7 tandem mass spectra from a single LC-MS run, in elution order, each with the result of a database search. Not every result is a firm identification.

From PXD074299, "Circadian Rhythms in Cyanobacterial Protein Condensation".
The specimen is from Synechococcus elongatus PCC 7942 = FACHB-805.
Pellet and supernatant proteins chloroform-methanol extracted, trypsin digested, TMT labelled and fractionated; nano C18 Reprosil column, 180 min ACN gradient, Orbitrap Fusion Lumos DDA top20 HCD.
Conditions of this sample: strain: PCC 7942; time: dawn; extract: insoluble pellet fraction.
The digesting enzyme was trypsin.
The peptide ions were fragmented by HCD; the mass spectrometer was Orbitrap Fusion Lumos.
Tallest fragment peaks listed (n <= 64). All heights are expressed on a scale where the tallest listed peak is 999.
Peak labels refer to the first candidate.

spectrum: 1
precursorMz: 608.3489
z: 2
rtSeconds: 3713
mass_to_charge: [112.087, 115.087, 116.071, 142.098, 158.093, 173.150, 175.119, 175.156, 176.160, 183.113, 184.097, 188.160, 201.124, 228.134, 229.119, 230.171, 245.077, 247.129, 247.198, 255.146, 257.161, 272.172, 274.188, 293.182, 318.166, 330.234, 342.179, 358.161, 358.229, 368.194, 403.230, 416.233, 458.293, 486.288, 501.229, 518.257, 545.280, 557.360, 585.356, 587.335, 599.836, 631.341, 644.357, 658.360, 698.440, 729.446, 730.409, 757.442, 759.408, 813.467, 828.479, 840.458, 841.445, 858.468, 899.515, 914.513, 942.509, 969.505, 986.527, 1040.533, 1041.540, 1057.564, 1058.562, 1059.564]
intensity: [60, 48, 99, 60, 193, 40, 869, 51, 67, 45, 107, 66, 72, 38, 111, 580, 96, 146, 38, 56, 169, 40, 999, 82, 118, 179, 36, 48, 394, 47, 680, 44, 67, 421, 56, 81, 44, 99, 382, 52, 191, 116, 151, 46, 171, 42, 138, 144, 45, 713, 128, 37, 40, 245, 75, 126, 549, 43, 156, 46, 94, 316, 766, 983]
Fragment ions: y1 +R (175.119) | y2 +V (274.188) | y3 +E (403.230) | y4 +D (518.257) | y5 +L (631.341) | y6 +V (730.409) | y7 +Q (858.468) | b1 +(tmt)-Q (358.229) | b2 +Q (486.288) | b3 +V (585.356) | b4 +L (698.440) | b5 +D (813.467) | b6 +E (942.509) | y1-NH3 (158.093) | y2-NH3 (257.161) | y4-NH3 (501.229) | y7-H2O (840.458) | y7-NH3 (841.445) | a1 (330.234) | a2 (458.293) | a3 (557.360) | a6 (914.513) | precursor-NH3++ (599.836) | internal LD-CO (201.124) | internal QV (228.134) | internal LD (229.119) | internal DE (245.077) | internal LDE (358.161) | imm R-NH3 (112.087) | cleaved tag (230.171)
Top candidate: (tmt)-QQVLDEVR [high, 99%]

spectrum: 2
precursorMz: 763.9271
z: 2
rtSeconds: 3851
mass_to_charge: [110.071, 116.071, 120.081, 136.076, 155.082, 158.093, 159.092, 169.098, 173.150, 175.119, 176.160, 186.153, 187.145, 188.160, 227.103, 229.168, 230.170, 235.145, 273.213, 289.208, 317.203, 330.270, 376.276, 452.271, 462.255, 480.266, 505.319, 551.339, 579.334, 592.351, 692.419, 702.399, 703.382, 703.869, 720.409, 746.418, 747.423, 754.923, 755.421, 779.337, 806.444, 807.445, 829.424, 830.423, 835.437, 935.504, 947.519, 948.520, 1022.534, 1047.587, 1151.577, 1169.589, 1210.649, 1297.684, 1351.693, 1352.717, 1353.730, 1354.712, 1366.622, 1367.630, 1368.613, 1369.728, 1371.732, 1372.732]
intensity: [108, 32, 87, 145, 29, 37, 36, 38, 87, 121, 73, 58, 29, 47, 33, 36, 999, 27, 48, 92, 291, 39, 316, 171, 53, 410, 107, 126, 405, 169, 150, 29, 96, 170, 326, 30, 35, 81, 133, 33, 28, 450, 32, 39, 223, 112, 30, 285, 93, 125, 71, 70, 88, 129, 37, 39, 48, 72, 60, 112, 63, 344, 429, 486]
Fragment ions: y1 +K(tmt) (376.276) | y2 +E (505.319) | y3 +S (592.351) | y4 +Q (720.409) | y5 +D (835.437) | y6 +L (948.520) | y7 +V (1047.587) | y8 +Y (1210.649) | b1 +(tmt)-S (317.203) | b2 +Y (480.266) | b3 +V (579.334) | b4 +L (692.419) | b5 +D (807.445) | b6 +Q (935.504) | b7 +S (1022.534) | b8 +E (1151.577) | y4-H2O (702.399) | y4-NH3 (703.382) | b2-H2O (462.255) | a1 (289.208) | a2 (452.271) | a3 (551.339) | precursor-H2O++ (754.923) | precursor-NH3++ (755.421) | imm Y (136.076) | cleaved tag (230.170)
Top candidate: (tmt)-SYVLDQSEK(tmt) [high, 99%]

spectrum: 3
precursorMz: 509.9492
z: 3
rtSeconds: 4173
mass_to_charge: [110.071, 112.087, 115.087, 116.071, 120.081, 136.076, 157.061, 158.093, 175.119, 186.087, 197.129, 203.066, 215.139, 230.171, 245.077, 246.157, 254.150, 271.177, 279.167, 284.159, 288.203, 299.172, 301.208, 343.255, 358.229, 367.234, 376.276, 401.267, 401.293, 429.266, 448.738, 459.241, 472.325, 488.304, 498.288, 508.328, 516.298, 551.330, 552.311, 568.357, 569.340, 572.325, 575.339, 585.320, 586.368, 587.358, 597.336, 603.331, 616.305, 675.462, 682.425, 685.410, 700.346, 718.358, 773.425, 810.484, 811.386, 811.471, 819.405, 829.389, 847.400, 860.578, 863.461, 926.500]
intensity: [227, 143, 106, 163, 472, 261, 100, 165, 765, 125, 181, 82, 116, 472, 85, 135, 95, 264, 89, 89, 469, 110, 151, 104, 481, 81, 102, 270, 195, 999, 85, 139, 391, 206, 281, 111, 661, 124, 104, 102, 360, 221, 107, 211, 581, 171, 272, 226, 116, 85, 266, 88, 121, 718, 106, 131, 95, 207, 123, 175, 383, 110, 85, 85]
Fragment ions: y1 +R (175.119) | y2 +I (288.203) | y4 +AI (472.325) | y5 +N (586.368) | y7 +E(-h2o)I (810.484) | b1 +(tmt)-A (301.208) | b2 +G (358.229) | b3 +A (429.266) | b4 +S (516.298) | b5 +S (603.331) | b6 +D (718.358) | b7 +E(-h2o) (829.389) | y1-NH3 (158.093) | y2-NH3 (271.177) | y5-NH3 (569.340) | y6-NH3 (682.425) | b4-H2O (498.288) | b5-H2O (585.320) | b6-H2O (700.346) | b7-H2O (811.386) | a3 (401.267) | a4 (488.304) | a5 (575.339) | internal NA (186.087) | internal SD (203.066) | internal INA (299.172) | imm R-NH3 (112.087) | cleaved tag (230.171)
Top candidate: (tmt)-AGASSDE(-h2o)INAIIR [medium, 80%]; alternatively (tmt)-AGASSD(-h2o)EINAIIR [very low, 5%]; alternatively another sequence or form [very low, 15%]

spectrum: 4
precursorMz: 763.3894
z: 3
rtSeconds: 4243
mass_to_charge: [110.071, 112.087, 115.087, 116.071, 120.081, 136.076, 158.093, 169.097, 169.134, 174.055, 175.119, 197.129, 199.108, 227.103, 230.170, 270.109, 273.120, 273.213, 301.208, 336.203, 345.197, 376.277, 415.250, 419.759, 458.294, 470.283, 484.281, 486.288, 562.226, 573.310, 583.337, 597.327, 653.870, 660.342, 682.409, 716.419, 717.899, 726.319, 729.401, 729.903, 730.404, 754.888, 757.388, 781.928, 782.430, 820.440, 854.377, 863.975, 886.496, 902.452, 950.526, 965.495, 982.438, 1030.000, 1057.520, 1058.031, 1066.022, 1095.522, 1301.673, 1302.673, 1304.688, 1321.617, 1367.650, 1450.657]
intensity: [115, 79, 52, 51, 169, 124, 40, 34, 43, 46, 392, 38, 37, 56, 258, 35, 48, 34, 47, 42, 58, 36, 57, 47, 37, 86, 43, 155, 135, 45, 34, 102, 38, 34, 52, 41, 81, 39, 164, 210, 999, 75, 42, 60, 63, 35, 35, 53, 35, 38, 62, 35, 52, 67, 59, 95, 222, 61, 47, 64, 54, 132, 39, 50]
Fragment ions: y1 +R (175.119) | y5 (726.319) | y6 +Q (854.377) | y7 +Q (982.438) | y8 +I (1095.522) | y10 +PE (1321.617) | y11 +E (1450.657) | b1 +(tmt)-A (301.208) | b2 +N (415.250) | b3 +A (486.288) | b4 +P (583.337) | b5 +V (682.409) | b6++ +R (419.759) | b7++ +E (484.281) | b9++ +PE (597.327) | b10++ +I (653.870) | b11++ +Q (717.899) | b12++ +Q (781.928) | b16++ (1057.520) | y1-NH3 (158.093) | y2-NH3 (273.120) | y4-NH3 (562.226) | b7-NH3 (950.526) | a1 (273.213) | a3 (458.294) | precursor-H2O+++ (757.388) | imm R-NH3 (112.087) | imm F (120.081) | cleaved tag (230.170) | b12++ 13C (782.430) | b16++ 13C (1058.031)
Top candidate: (tmt)-ANAPVREPEIQQFW(diox)ADR [fairly high, 85%]; alternatively another sequence or form [very low, 15%]

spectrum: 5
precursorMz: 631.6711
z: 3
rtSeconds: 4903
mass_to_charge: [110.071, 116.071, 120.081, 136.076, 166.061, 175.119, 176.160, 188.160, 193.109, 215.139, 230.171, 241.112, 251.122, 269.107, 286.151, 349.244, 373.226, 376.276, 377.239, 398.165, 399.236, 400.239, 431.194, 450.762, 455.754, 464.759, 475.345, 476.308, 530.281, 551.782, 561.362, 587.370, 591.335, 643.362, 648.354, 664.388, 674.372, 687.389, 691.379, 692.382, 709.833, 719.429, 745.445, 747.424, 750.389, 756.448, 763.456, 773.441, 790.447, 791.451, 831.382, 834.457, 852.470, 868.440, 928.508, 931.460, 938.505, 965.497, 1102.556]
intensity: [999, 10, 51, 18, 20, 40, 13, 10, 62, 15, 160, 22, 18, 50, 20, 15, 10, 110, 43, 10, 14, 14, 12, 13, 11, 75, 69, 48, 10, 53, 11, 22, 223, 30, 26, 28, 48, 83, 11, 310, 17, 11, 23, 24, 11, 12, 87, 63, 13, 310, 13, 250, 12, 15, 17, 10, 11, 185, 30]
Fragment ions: y1 +K(tmt) (376.276) | y2 +V (475.345) | y4 +D(-h2o)D (687.389) | y5 +F (834.457) | y6 +M (965.497) | y7 +H (1102.556) | y7++ (551.782) | b1 +(tmt)-F (377.239) | b2 +V (476.308) | b3 +D (591.335) | b4 +T (692.382) | b5 +V (791.451) | b6 +H (928.508) | b6++ (464.759) | b7++ +M (530.281) | b10++ +FD(-h2o)D (709.833) | b4-H2O (674.372) | b5-H2O (773.441) | b6-H2O++ (455.754) | a1 (349.244) | a4 (664.388) | a5 (763.456) | internal HM-CO (241.112) | internal HM (269.107) | imm H (110.071) | imm F (120.081) | cleaved tag (230.171)
Top candidate: (tmt)-FVDTVHMFD(-h2o)DVK(tmt) [low, 45%]; alternatively (tmt)-FVDTVHMFDD(-h2o)VK(tmt) [low, 45%]

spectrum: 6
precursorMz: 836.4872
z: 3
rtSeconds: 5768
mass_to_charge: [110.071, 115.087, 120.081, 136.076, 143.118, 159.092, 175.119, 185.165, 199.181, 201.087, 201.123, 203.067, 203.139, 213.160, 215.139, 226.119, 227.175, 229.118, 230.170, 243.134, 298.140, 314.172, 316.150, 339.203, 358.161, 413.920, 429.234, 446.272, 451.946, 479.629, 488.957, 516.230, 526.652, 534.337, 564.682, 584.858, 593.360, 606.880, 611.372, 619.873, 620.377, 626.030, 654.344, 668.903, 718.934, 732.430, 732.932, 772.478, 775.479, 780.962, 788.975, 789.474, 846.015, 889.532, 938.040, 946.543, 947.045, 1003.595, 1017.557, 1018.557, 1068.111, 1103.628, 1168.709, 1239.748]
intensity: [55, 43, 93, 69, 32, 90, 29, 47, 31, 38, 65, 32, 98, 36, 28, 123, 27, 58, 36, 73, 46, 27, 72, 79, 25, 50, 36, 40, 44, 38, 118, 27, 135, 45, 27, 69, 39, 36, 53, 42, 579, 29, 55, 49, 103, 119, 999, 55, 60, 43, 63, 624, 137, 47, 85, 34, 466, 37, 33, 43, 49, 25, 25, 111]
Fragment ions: y2 +IA (203.139) | b5++ (534.337) | b6 +T (1168.709) | b6++ (584.858) | b7 +A (1239.748) | b7++ (620.377) | b8++ +P (668.903) | b9++ +Q (732.932) | b10++ +L (789.474) | b11++ +L (846.015) | b12++ +S (889.532) | b13++ +D (947.045) | b14++ +L (1003.595) | b15++ +E (1068.111) | b16++ +A (1103.628) | b7-H2O++ (611.372) | b10-NH3++ (780.962) | b13-H2O++ (938.040) | internal VI-CO (185.165) | internal LL-CO (199.181) | internal EA (201.087) | internal LS (201.123) | internal SD (203.067) | internal VI (213.160) | internal LT (215.139) | internal PQ (226.119) | internal LL (227.175) | internal DL (229.118) | internal EL (243.134) | internal LSD-H2O (298.140) | internal LEA (314.172) | internal LSD (316.150) | internal PQL (339.203) | internal DLE (358.161) | internal LLSD (429.234) | internal PQLLSD (654.344) | imm H (110.071) | cleaved tag (230.170)
Top candidate: (tmt)-HK(tmt)ELTTAPQLLSDLEAVIA [high, 99%]

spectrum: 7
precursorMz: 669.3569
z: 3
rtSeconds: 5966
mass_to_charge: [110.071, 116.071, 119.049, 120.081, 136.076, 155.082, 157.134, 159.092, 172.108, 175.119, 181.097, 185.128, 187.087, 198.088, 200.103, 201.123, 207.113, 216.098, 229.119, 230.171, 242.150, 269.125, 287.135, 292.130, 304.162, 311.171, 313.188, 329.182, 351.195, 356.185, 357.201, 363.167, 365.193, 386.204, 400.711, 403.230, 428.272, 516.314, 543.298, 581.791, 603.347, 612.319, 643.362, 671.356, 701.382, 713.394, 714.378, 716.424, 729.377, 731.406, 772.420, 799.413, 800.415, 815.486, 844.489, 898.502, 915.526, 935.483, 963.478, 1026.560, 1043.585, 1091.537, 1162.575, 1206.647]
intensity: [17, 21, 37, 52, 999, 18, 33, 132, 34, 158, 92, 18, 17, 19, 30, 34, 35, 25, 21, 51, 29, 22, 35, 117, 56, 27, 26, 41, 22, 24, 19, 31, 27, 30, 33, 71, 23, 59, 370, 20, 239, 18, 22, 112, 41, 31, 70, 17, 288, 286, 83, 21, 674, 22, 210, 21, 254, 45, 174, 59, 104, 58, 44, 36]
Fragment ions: y1 +R (175.119) | y2 +E (304.162) | y3 +V (403.230) | y4 +L (516.314) | y5 +S (603.347) | y6 +Q (731.406) | y7 +L (844.489) | y8 +A (915.526) | y9 +Q (1043.585) | y10 +Y (1206.647) | b2 +(tmt)-PT (428.272) | b3 +D (543.298) | b4 +W (729.377) | b5 +A (800.415) | b6 +Y (963.478) | b7 +Q (1091.537) | b8 +A (1162.575) | y2-NH3 (287.135) | y3-NH3 (386.204) | y6-H2O (713.394) | y6-NH3 (714.378) | y6-H2O++ (357.201) | y8-NH3 (898.502) | y9-NH3 (1026.560) | a4 (701.382) | a5 (772.420) | a6 (935.483) | internal AL-CO (157.134) | internal QA-CO (172.108) | internal AL (185.128) | internal QS-H2O (198.088) | internal QA (200.103) | internal SL (201.123) | internal QS (216.098) | internal VE (229.119) | internal LQ (242.150) | internal YQ (292.130) | internal LQS-H2O (311.171) | internal QAL (313.188) | internal LQS (329.182) | internal AYQ (363.167) | imm Y (136.076) | imm W (159.092) | cleaved tag (230.171)
Top candidate: (tmt)-PTDWAYQALQSLVER [high, 99%]